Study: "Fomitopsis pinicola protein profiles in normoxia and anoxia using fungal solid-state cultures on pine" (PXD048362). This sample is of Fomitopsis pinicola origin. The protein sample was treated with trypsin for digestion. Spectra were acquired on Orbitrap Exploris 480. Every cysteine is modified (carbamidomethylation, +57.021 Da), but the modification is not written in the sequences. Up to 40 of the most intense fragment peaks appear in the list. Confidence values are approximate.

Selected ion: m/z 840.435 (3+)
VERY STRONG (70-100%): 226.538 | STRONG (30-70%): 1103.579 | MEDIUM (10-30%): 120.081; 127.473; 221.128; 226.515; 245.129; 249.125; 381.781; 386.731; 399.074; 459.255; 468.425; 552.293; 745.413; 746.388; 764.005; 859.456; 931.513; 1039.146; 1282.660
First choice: IELSSTSQTEINLPFITADASGPK, uncertain, 60%
Ions assigned:
  120.081 imm. F
  221.128 y(5)-18(2+)
  459.255 y(5)
  552.293 y(11)(2+)
  859.456 y(9)
  1103.579 y(11)